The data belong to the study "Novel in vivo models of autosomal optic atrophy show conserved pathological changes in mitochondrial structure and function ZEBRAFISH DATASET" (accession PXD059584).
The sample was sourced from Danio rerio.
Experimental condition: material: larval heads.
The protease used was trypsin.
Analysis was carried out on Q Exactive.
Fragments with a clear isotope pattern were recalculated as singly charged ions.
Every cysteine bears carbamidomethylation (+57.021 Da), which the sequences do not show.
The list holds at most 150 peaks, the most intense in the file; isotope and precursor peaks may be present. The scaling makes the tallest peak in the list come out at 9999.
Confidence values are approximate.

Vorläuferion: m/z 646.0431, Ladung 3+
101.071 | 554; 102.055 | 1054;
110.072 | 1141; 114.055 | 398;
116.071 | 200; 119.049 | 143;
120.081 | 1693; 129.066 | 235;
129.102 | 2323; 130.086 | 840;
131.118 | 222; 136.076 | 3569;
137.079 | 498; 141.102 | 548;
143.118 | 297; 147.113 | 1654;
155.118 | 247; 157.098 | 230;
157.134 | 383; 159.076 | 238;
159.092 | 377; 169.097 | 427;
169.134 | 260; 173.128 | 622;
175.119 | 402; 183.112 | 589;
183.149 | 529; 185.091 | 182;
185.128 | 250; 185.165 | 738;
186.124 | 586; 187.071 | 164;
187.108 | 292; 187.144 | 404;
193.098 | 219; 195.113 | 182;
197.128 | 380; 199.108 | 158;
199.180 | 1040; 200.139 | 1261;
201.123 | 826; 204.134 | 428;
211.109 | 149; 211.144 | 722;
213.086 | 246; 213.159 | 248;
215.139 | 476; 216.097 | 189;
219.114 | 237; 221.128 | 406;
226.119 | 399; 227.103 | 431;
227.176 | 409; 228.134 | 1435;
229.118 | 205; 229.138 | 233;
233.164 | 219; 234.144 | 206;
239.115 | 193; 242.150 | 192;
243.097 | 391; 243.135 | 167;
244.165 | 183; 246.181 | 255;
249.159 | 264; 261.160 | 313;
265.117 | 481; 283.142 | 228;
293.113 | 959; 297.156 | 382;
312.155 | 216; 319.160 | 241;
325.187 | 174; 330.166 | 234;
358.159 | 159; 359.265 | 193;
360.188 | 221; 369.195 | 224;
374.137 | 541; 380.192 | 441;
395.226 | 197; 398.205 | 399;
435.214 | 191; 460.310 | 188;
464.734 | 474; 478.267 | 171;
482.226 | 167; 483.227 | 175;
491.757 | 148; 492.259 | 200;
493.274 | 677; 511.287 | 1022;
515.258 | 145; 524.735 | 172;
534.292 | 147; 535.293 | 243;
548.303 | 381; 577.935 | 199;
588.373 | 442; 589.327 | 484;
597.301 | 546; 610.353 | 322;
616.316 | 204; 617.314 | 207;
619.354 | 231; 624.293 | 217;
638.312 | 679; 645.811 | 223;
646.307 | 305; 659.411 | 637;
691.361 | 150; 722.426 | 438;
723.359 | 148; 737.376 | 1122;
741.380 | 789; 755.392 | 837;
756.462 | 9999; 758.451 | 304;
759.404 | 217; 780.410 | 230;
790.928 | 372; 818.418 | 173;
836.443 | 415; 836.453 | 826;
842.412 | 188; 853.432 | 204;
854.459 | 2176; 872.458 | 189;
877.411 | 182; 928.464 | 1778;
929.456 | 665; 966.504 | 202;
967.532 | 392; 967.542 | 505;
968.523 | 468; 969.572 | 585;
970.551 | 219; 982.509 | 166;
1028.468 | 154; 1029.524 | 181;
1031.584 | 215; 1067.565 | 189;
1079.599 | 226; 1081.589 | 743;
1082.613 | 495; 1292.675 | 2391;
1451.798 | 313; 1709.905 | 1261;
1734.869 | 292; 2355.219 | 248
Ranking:
- IPPSSATTVLNVPAGATLVK (secure)
Elemental formula: C87H150N22O27
Monoisotopic mass: 1935.1041 Da
Precursor error: +1.8 ppm
Bonds covered: 13 of 19
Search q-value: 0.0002
Protein's organism: Danio rerio
Residues whose order the peaks leave open: I1-P2, P3-S4, S5-T8, G15-A16
Matched peaks: 129.102 [y_1-H2O], 130.086 [y_1-NH3], 147.113 [y_1], 183.149 [a_2], 211.144 [b_2], 226.119 [int. PAG], 246.181 [y_2], 297.156 [int. PAGA], 325.187 [int. VPAG], 359.265 [y_3], 395.226 [b_4], 398.205 [int. PAGAT], 460.310 [y_4], 511.287 [int. PAGATL], 535.293 [b_6-H2O], 588.373 [y_6], 659.411 [y_7], 737.376 [b_8-H2O], 755.392 [b_8], 756.462 [y_8], 836.453 [b_9-H2O], 854.459 [b_9], 967.542 [b_10], 969.572 [y_10], 1081.589 [b_11]